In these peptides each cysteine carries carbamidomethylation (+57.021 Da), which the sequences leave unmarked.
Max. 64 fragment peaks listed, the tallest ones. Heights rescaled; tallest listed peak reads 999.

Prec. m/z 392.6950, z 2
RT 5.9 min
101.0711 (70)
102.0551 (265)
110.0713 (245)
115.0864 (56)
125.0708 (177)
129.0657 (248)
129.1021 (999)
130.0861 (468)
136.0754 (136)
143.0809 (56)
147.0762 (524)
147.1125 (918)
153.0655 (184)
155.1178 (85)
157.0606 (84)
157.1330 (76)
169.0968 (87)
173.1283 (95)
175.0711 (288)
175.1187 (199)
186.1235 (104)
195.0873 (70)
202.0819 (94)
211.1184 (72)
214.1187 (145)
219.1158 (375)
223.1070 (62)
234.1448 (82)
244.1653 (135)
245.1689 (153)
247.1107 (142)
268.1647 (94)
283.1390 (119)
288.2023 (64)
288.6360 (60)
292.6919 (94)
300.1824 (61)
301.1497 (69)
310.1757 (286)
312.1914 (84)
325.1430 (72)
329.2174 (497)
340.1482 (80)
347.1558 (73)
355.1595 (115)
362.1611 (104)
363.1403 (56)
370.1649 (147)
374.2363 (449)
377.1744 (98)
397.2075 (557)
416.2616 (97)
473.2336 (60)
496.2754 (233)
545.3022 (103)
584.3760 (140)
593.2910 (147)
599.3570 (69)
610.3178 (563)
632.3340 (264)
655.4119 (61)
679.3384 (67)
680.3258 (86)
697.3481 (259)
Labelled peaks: 147.11: y1 +K, 310.18: y2 +Y, 397.21: y3 +S, 496.28: y4 +V, 610.32: y5 +N, 697.35: y6 +S, 175.07: b2 +SS, 129.10: y1-H2O, 130.09: y1-NH3, 593.29: y5-NH3, 679.34: y6-H2O, 680.33: y6-NH3, 157.06: b2-H2O, 147.08: a2, 283.14: SNV-H2O internal, 301.15: SNV internal, 136.08: Imm-Y
Interpretation: SSNVSYK, 99%
PTMs: none
Error: -1.1 ppm
Intensity explained: 48%
Bonds covered: 6 of 6
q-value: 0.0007
Source protein: Cation-independent mannose-6-phosphate receptor (IGF2R, P11717)
Neutral mass: 783.375 Da
Order not fixed by the main ion series: none

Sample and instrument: Sample from Homo sapiens. Proteins were digested with trypsin. Which instrument and fragmentation? Q Exactive and HCD.